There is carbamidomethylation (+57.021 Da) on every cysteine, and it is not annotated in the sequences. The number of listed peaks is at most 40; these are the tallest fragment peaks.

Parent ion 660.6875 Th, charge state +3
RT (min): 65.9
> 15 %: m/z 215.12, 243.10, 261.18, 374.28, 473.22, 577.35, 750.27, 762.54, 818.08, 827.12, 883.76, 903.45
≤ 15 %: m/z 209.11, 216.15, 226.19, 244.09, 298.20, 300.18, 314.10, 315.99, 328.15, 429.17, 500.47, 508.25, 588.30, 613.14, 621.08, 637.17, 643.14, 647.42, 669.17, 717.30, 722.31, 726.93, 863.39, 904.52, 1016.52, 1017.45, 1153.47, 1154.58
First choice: TLIEADLAHIWEDVLNK (almost certain)
Chemical formula: C90H142N22O28 | Error: +2.2 ppm | Bonds covered: 14 of 16 | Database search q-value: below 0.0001 | Taxon: Bacillus subtilis | Order taken from the database: T1-L2, N16-K17
Peak annotations:
ion	m/z
y2 +NK	261.18
y3 +L	374.28
y4 +V	473.22
y5 +D	588.30
y6 +E	717.30
y7 +W	903.45
y8 +I	1016.52
y9 +H	1153.47
y9++	577.35
y10++ +A	613.14
y11++ +L	669.17
y12++ +D	726.93
y13++ +A	762.54
y14++ +E	827.12
y15++ +I	883.76
b2 +TL	215.12
b3 +I	328.15
b6 +EAD	643.14
y2-H2O	243.10
y14-H2O++	818.08
a3	300.18
a4	429.17
y7 13C	904.52
y8 13C	1017.45
y9 13C	1154.58

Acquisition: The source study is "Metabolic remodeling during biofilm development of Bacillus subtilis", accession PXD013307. This sample is of Bacillus subtilis subsp. subtilis NCIB 3610 = ATCC 6051 = DSM 10 origin. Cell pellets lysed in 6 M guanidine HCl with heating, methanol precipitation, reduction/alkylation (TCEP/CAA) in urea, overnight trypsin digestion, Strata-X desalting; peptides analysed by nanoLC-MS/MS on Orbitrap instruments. The peptides come from proteins digested with trypsin. Dissociation method: HCD. Low-resolution MS/MS; allow 0.5 m/z on fragment masses.